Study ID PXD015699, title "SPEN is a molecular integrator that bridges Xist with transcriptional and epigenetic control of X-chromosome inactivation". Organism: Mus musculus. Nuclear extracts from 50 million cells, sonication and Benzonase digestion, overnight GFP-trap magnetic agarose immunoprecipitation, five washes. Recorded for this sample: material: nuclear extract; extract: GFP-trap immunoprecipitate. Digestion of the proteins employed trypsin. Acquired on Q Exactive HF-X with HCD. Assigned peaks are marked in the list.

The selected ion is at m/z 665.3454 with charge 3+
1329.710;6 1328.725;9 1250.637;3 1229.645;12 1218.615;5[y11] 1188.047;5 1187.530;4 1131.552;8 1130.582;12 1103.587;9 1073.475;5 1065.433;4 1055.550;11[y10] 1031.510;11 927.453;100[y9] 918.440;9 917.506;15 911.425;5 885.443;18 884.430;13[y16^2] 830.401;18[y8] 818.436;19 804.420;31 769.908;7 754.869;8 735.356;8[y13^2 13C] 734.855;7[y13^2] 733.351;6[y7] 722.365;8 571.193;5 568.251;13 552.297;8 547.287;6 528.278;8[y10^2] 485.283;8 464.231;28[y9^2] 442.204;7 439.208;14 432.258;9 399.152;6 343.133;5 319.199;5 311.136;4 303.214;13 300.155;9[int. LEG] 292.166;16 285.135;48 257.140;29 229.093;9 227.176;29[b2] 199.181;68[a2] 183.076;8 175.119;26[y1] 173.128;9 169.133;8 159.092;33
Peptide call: LLEGLSYYKPPSPSSAER, 90%
Elemental formula: C90H140N22O29 | Monoisotopic mass: 1993.0157 Da | Error: -0.6 ppm | Bonds covered: 8 of 17 | Species: Mus musculus | Precursor neutral mass: 1993.014 Da